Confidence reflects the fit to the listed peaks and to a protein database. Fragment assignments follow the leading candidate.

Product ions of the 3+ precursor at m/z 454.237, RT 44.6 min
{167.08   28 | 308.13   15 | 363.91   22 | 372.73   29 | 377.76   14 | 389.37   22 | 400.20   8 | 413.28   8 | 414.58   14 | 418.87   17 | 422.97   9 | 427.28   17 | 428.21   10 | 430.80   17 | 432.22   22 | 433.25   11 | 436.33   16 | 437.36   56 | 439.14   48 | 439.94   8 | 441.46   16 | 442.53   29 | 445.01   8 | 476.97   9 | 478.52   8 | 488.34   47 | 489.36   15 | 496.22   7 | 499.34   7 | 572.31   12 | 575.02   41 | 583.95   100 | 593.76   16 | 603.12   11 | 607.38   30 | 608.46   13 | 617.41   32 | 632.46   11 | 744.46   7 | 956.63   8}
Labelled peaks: 583.95 y10^2; 437.36 b7^2; 488.34 y4; 575.02 y10-H2O^2; 617.41 y5; 607.38 b5; 372.73 b6^2; 167.08 a1; 363.91 b6-H2O^2; 389.37 y3; 593.76 b10^2; 489.36 y4 13C; 377.76 y6^2; 608.46 b5 13C; 956.63 y8; 744.46 b6
Putative IDs:
  [Carbamidomethyl]-HPISDHEVTLR, 0.80
  H[Carbamidomethyl]PISDHEVTLR, 0.10

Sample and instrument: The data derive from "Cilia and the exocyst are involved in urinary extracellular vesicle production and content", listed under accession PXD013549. Taxonomy: Canis lupus familiaris. EVs from conditioned medium isolated by differential ultracentrifugation (143,000 x g); reduced, alkylated, trypsin-digested with deoxycholate, Strata-X cleanup; nano-LC C18 5–50% acetonitrile gradient on Orbitrap Elite. Experimental condition: strain: MDCK; material: extracellular vesicles from conditioned medium; medium: MEM with 5% exosome-depleted FBS; extract: ultracentrifugation pellet, tryptic digest. For digestion, trypsin was used. The instrument in this experiment was LTQ Orbitrap Elite. MS2 resolution: low (0.5 m/z tolerance).